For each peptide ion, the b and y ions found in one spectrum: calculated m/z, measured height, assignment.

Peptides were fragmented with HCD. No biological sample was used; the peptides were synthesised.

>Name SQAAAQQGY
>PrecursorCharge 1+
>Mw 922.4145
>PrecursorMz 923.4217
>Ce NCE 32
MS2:
182.081|19.75% <y1>
216.098|65.53% <b2>
239.103|33.86% <y2>
287.135|100.00% <b3>
358.172|71.39% <b4>
367.161|34.55% <y3>
429.209|59.96% <b5>
495.220|15.66% <y4>
557.268|25.61% <b6>
566.257|7.77% <y5>
637.294|3.83% <y6>
685.326|13.40% <b7>
708.331|4.23% <y7>
742.348|4.04% <b8>

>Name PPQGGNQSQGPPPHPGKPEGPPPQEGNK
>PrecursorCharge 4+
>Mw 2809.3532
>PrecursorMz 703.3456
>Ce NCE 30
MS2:
147.113|8.31% <y1>
195.113|10.19% <b2>
261.156|3.76% <y2>
318.177|13.24% <y3>
323.171|6.96% <b3>
380.193|2.13% <b4>
385.196|7.12% <y7 2+>
433.722|21.64% <y8 2+>
437.214|3.04% <b5>
447.220|4.48% <y4>
462.233|7.06% <y9 2+>
523.599|2.62% <y15 3+>
526.754|7.84% <y10 2+>
551.257|12.12% <b6>
555.950|9.30% <y16 3+>
575.278|22.78% <y5>
575.280|22.78% <y11 2+>
588.301|58.06% <y17 3+>
620.651|56.93% <y18 3+>
639.659|33.37% <y19 3+>
667.839|18.19% <y13 2+>
672.331|17.19% <y6>
679.316|100.00% <b7>
681.333|9.61% <b21 3+>
682.345|13.17% <y20 3+>
690.326|21.00% <b14 2+>
716.365|45.80% <y14 2+>
738.853|5.92% <b15 2+>
766.348|13.39% <b8>
767.363|9.72% <b16 2+>
769.384|21.90% <y7>
784.894|25.07% <y15 2+>
788.721|3.81% <b24 3+>
831.411|9.69% <b17 2+>
831.735|3.92% <b25 3+>
833.421|65.38% <y16 2+>
850.742|4.68% <b26 3+>
866.437|7.90% <y8>
872.757|13.94% <y26 3+>
879.937|3.10% <b18 2+>
881.947|93.07% <y17 2+>
888.757|4.74% <b27 3+>
894.406|13.42% <b9>
905.107|4.61% <y27 3+>
923.458|10.05% <y9>
930.474|32.50% <y18 2+>
944.458|4.92% <b19 2+>
951.428|26.15% <b10>
958.984|41.14% <y19 2+>
1023.014|3.47% <y20 2+>
1048.481|11.05% <b11>
1052.501|7.88% <y10>
1066.530|3.16% <y21 2+>
1149.553|9.20% <y11>
1431.723|4.06% <y14>

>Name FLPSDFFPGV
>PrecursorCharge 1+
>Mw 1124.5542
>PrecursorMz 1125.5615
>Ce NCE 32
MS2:
261.160|12.83% <b2>
272.160|100.00% <y3>
419.229|28.69% <y4>
560.271|9.86% <b5>
707.340|27.12% <b6>
854.408|12.04% <b7>
865.409|9.99% <y8>

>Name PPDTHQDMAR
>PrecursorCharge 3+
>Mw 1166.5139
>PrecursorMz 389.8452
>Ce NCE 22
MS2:
104.051|0.30% <imm M>
175.119|2.62% <y1>
195.113|0.31% <b2>
246.156|3.26% <y2>
274.627|6.59% <b5 2+>
310.140|7.15% <b3>
310.645|5.63% <y5 2+>
338.656|6.93% <b6 2+>
377.197|7.19% <y3>
379.174|3.30% <y6 2+>
396.170|5.69% <b7 2+>
411.187|1.43% <b4>
429.698|18.74% <y7 2+>
487.211|6.63% <y8 2+>
492.223|14.45% <y4>
497.208|0.50% <b9 2+>
535.738|100.00% <y9 2+>
548.246|8.11% <b5>
620.282|14.25% <y5>
757.341|2.52% <y6>
858.389|1.40% <y7>
973.416|1.08% <y8>

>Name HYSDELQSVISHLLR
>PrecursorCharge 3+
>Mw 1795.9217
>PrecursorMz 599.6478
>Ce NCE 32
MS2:
175.119|13.68% <y1>
269.677|12.18% <y4 2+>
288.203|11.90% <y2>
301.130|30.37% <b2>
313.193|15.47% <y5 2+>
369.735|18.46% <y6 2+>
373.161|12.05% <b6 2+>
401.287|17.04% <y3>
437.190|11.44% <b7 2+>
462.785|7.87% <y8 2+>
480.707|15.26% <b8 2+>
503.188|7.89% <b4>
538.346|28.76% <y4>
625.378|90.82% <y5>
632.231|84.57% <b5>
738.462|100.00% <y6>
745.315|49.41% <b6>
748.907|23.25% <y13 2+>
830.439|12.37% <y14 2+>
837.531|24.74% <y7>
873.374|9.39% <b7>
924.562|68.31% <y8>
960.406|23.07% <b8>
1052.621|16.14% <y9>
1059.474|10.71% <b9>

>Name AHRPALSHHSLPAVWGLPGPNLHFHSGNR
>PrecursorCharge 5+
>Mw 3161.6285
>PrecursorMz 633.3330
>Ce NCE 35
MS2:
175.119|34.84% <y1>
209.103|3.38% <b2>
285.641|2.86% <y5 2+>
346.183|5.90% <y3>
359.175|2.44% <y6 2+>
365.204|9.50% <b3>
393.532|2.69% <y10 3+>
427.704|6.39% <y7 2+>
433.215|15.92% <y4>
435.738|2.19% <b8 2+>
444.890|24.94% <y12 3+>
459.250|8.59% <b13 3+>
484.246|7.90% <y8 2+>
504.268|11.18% <b9 2+>
541.268|8.05% <y9 2+>
547.784|24.17% <b10 2+>
570.274|21.62% <y5>
573.306|9.98% <b16 3+>
589.794|30.40% <y10 2+>
604.326|33.76% <b11 2+>
618.305|37.43% <y11 2+>
652.852|12.47% <b12 2+>
666.831|100.00% <y12 2+>
688.371|46.31% <b13 2+>
717.343|24.34% <y6>
737.905|30.71% <b14 2+>
751.884|5.11% <y14 2+>
854.402|24.17% <y7>
859.455|31.52% <b16 2+>
870.469|11.04% <b8>
967.486|5.85% <y8>
1007.528|4.36% <b9>
1081.529|4.73% <y9>
1207.644|4.99% <b11>
1235.603|3.25% <y11>

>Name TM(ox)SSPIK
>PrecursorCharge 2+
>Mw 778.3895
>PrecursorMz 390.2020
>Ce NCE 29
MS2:
147.113|63.77% <y1>
249.090|20.79% <b2>
260.197|6.49% <y2>
336.122|2.21% <b3>
339.678|5.39% <y6 2+>
357.250|65.58% <y3>
423.154|12.34% <b4>
444.282|13.72% <y4>
520.207|1.51% <b5>
531.314|100.00% <y5>
678.349|29.03% <y6>

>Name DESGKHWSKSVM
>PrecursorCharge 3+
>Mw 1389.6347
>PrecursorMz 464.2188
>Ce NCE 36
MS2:
150.058|100.00% <y1>
245.077|48.36% <b2>
249.127|14.17% <y2>
276.147|1.18% <y5 2+>
332.109|1.48% <b3>
336.159|2.73% <y3>
369.186|3.07% <y6 2+>
437.716|19.38% <y7 2+>
501.763|5.39% <y8 2+>
528.249|4.15% <b9 2+>
530.274|10.83% <y9 2+>
551.286|22.95% <y5>
571.765|12.59% <b10 2+>
573.790|68.60% <y10 2+>
621.299|4.14% <b11 2+>
638.311|5.88% <y11 2+>
737.365|15.38% <y6>
874.424|9.41% <y7>

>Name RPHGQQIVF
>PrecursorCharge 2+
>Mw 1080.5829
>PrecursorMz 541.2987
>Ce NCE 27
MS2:
166.086|8.33% <y1>
254.161|18.43% <b2>
265.155|15.15% <y2>
288.654|0.84% <b5 2+>
352.683|72.46% <b6 2+>
378.239|0.46% <y3>
391.220|3.47% <b3>
409.225|100.00% <b7 2+>
448.242|0.52% <b4>
458.759|37.96% <b8 2+>
576.300|4.32% <b5>
704.359|23.06% <b6>
817.443|33.20% <b7>
828.436|7.37% <y7>
916.511|5.99% <b8>

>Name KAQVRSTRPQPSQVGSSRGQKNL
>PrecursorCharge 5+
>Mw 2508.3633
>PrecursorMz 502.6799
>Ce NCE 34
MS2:
132.102|42.08% <y1>
200.139|24.24% <b2>
246.145|42.26% <y2>
374.240|7.79% <y3>
384.891|3.57% <b10 3+>
401.730|2.55% <y7 2+>
445.246|3.18% <y8 2+>
446.253|47.55% <b12 3+>
453.244|5.79% <y13 3+>
473.757|16.83% <y9 2+>
488.939|39.12% <b13 3+>
521.962|7.56% <b14 3+>
523.291|14.68% <y10 2+>
540.969|3.26% <b15 3+>
576.833|6.62% <b10 2+>
580.315|14.87% <y16 3+>
587.320|51.16% <y11 2+>
668.876|56.53% <b12 2+>
670.031|17.24% <b19 3+>
679.363|7.66% <y13 2+>
712.718|100.00% <b20 3+>
728.065|4.31% <y20 3+>
732.905|46.36% <b13 2+>
755.416|17.94% <b21 3+>
782.439|5.14% <b14 2+>
802.453|9.56% <y7>
946.506|4.27% <y9>

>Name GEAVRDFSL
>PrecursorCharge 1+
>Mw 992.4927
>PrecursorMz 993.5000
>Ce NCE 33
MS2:
187.071|27.12% <b2>
258.108|73.93% <b3>
357.177|20.20% <b4>
513.278|47.12% <b5>
628.305|61.67% <b6>
637.330|12.34% <y5>
736.399|7.06% <y6>
775.373|11.37% <b7>
807.436|100.00% <y7>
862.405|15.20% <b8>

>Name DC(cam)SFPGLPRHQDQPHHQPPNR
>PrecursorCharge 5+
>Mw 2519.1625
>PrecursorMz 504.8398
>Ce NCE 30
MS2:
175.119|8.01% <y1>
242.137|8.16% <y4 2+>
276.065|18.37% <b2>
363.097|3.01% <b3>
374.696|18.60% <y6 2+>
386.215|7.76% <y3>
443.226|6.70% <y7 2+>
483.267|58.59% <y4>
491.752|13.22% <y8 2+>
510.165|1.84% <b4>
555.781|2.80% <y9 2+>
581.956|60.55% <y14 3+>
611.326|16.72% <y5>
613.295|2.19% <y10 2+>
619.651|2.92% <y15 3+>
638.658|42.68% <y16 3+>
671.009|100.00% <y17 3+>
748.385|14.51% <y6>
885.444|1.88% <y7>